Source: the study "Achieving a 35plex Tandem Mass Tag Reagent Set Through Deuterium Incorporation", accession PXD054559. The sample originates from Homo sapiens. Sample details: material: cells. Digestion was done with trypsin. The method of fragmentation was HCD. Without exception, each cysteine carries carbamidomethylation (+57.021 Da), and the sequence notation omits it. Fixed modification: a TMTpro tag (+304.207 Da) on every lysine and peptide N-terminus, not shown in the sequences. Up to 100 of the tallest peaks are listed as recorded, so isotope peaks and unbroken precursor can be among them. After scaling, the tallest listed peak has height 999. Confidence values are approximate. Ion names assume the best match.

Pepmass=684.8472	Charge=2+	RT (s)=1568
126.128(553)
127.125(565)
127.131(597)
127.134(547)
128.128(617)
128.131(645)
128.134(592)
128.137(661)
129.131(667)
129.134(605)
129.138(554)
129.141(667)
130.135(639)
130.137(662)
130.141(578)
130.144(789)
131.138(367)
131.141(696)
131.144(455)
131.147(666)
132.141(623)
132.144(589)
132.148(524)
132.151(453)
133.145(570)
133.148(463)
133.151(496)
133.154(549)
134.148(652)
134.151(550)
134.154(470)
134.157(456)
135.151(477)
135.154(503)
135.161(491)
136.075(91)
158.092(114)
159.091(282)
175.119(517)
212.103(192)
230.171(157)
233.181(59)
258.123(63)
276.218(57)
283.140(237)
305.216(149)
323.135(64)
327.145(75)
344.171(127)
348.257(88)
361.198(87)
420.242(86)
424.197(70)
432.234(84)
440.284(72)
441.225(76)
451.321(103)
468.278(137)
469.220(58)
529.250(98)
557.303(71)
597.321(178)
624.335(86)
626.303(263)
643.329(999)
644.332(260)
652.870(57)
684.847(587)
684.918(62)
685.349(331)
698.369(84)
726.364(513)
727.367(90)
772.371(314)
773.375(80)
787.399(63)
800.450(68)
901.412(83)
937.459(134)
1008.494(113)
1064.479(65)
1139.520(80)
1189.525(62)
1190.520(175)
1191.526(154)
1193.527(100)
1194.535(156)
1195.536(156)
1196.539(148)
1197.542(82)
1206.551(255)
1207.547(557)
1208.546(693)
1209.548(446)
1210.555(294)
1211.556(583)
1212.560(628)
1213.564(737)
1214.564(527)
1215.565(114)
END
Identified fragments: reporter at 126.128; reporter at 127.125; reporter at 127.131; reporter at 127.134; reporter at 128.128; reporter at 128.131; reporter at 128.134; reporter at 128.137; reporter at 129.131; reporter at 129.134; reporter at 129.138; reporter at 129.141; reporter at 130.135; reporter at 130.137; reporter at 130.141; reporter at 130.144; reporter at 131.138; reporter at 131.141; reporter at 131.144; reporter at 131.147; reporter at 132.141; reporter at 132.144; reporter at 132.148; reporter at 132.151; reporter at 133.145; reporter at 133.148; reporter at 133.151; reporter at 133.154; reporter at 134.148; reporter at 134.151; reporter at 134.154; reporter at 134.157; reporter at 135.151; reporter at 135.154; reporter at 135.161; imm(Y) at 136.075; y1-NH3 at 158.092; imm(W) at 159.091; y1 at 175.119; int. PNA at 283.140; tag ion at 305.216; y2-NH3 at 344.171; y2 at 361.198; y3 at 432.234; a1 at 440.284; b1 at 468.278; int. PNAW at 469.220; y4-NH3 at 529.250; b2 at 597.321; y5-NH3 at 626.303; y5 at 643.329; y5+i at 644.332; precursor(2+) at 684.847; precursor(2+)+i at 685.349; a3 at 698.369; b3 at 726.364; b3+i at 727.367; y6 at 772.371; y6+i at 773.375; y7 at 901.412; b5 at 937.459; b6 at 1008.494
Best hit: YEEPNAWR, probability 0.99
Monoisotopic mass: 1367.6795 Da | Share of listed intensity explained: 78% | Protein: ATP-dependent RNA helicase DHX8 (DHX8, Q14562) | Protein's organism: Homo sapiens